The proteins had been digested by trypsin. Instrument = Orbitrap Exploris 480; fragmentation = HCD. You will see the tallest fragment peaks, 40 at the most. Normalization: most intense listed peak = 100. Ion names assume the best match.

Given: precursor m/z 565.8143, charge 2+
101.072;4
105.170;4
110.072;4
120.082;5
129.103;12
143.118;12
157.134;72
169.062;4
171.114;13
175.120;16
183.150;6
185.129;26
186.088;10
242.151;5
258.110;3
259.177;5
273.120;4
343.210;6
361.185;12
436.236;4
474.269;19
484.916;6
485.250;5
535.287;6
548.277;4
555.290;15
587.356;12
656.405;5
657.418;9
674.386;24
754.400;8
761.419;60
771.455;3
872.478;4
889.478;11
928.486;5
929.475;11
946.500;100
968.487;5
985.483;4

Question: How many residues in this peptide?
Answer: 11 amino acid residues.

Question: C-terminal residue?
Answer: R, arginine.

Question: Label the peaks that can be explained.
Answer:
y(1): 175.12
y(3): 361.19
y(4): 474.27
y(5): 587.36
y(6): 674.39
y(7): 761.42
y(8): 889.48
y(9): 946.50
b(2): 185.13
b(3): 242.15
y(2)-NH3: 273.12
y(8)-H2O²⁺: 436.24
y(9)-H2O: 928.49
y(9)-NH3: 929.48
a(2): 157.13
internal IG-CO: 143.12
internal IG: 171.11
internal GQ: 186.09
immonium Q: 101.07

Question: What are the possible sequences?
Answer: {"AIGQSSIIADR": "99%"}

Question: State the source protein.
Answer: Formate--tetrahydrofolate ligase (fhs, A0A6N7ITA8, Desulfofundulus thermobenzoicus), residues 297 to 307 (shared; other genes: 1).

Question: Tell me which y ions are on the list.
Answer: y1, y3, y4, y5, y6, y7, y8 and y9.

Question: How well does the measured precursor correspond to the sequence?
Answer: The calculated m/z equals 565.8118; accordingly, the error equals +4.3 ppm.

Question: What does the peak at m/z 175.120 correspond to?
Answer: The peak at m/z 175.120 belongs to y(1), i.e. the last residue (R), charge 1+.